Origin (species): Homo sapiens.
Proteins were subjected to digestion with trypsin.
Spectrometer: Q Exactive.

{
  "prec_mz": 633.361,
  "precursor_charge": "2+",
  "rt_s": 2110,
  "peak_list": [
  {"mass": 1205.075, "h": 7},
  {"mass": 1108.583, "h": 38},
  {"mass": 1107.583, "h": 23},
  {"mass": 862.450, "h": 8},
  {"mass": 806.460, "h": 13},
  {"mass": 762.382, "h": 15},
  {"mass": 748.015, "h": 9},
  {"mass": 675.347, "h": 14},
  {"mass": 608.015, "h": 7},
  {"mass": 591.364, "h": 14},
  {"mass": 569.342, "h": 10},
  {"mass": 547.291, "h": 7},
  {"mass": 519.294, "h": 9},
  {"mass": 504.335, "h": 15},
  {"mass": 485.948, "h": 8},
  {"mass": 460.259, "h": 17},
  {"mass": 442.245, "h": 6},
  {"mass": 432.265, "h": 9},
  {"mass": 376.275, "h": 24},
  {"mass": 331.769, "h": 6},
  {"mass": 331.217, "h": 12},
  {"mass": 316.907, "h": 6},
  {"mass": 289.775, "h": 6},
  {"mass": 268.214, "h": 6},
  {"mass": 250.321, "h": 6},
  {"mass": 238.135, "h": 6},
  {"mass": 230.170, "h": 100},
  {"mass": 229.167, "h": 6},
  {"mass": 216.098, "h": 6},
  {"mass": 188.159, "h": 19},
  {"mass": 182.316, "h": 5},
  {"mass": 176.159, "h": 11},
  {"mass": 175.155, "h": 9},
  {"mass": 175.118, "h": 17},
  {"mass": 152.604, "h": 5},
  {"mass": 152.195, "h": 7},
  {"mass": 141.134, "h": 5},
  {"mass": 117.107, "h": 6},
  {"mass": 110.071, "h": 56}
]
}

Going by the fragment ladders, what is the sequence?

The precursor at m/z 633.361, charge 2+, has a neutral mass of 1264.707 Da.

The y series is read from the C-terminus and starts from water plus a proton (19.018):
y1 376.275: +357.257 = K(+229.16)
y2 504.335: +128.060 = Q
y3 591.364: +87.029 = S
y5 806.460: +215.096 = possibly N + T, or Q + S
Last y -> MH+ (whole peptide): 459.25 = possibly E + T, or M + V, after taking off the terminal +229.16

Reading from the N-terminal end, the b series starts at a proton (1.007):
b1 331.217: +330.210 = T with the terminal +229.16
b2 460.259: +129.042 = E
b3 547.291: +87.032 = S
b4 675.347: +128.056 = Q
b5 762.382: +87.035 = S
Last b ion to whole peptide (MH+, less water): 485.32 = possibly K(+229.16) + Q

Match = (+229.16)-TESQSQK(+229.16), mass (calc.) = 1264.703 Da.

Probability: 99%
Fragment ions:
mz,ion
230.170,intact tag
331.217,b1
376.275,y1
432.265,a2
442.245,b2-H2O
460.259,b2
504.335,y2
519.294,a3
547.291,b3
591.364,y3
675.347,b4
762.382,b5
806.460,y5